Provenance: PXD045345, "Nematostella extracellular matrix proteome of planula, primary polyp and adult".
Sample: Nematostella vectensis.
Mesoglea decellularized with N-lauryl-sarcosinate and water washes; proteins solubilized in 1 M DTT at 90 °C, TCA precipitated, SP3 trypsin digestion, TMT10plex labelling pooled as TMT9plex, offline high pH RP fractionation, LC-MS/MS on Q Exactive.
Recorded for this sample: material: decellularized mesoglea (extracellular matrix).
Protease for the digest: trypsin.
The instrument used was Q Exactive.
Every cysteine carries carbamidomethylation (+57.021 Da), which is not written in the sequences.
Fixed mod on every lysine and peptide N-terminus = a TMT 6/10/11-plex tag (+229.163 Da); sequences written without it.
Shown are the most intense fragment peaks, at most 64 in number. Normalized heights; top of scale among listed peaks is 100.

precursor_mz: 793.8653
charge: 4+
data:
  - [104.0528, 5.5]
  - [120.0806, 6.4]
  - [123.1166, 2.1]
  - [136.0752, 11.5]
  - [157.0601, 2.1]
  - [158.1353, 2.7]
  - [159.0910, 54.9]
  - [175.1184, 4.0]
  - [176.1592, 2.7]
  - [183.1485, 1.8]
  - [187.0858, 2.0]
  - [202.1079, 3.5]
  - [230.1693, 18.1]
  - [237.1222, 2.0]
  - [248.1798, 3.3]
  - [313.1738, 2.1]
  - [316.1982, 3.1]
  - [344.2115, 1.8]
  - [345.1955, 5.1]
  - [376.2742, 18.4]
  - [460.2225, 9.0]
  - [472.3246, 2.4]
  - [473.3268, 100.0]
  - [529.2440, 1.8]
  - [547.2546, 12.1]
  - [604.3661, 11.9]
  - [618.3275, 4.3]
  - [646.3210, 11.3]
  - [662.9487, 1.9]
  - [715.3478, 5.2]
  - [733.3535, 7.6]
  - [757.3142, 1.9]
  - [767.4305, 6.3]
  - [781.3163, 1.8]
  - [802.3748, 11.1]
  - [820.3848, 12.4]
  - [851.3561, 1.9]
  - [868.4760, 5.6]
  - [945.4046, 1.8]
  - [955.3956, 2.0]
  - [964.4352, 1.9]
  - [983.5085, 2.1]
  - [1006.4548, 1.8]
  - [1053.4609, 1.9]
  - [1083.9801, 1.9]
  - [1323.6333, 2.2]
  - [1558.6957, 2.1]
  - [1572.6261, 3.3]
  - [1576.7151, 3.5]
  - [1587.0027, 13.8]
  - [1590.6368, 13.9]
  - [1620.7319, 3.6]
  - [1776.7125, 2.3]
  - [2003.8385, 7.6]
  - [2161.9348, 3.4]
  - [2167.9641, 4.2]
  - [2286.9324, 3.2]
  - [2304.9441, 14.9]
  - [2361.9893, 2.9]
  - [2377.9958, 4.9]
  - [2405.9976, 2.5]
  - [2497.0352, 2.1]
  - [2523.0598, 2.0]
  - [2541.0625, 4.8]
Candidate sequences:
- DDSVSSWSGSSIDWINWDTYMPK with a potassium ion in place of a proton (+37.956 Da); the site is not settled: 0.90
Source protein: Uncharacterized protein (NEMVEDRAFT_v1g241995, A7S0I9) | Species: Nematostella vectensis
Interpreted peaks:
376.2742 y1
473.3268 y2
604.3661 y3
767.4305 y4
868.4760 y5
983.5085 y6
1083.9801 y16++
345.1955 b1
460.2225 b2
547.2546 b3
646.3210 b4
733.3535 b5
820.3848 b6
1006.4548 b7
1590.6368 b13
1776.7125 b14
2003.8385 b16
2304.9441 b18
2405.9976 b19
529.2440 b3-H2O
715.3478 b5-H2O
802.3748 b6-H2O
1572.6261 b13-H2O
2286.9324 b18-H2O
618.3275 a4
2377.9958 a19
104.0528 Imm-M
136.0752 Imm-Y
159.0910 Imm-W
230.1693 tag ion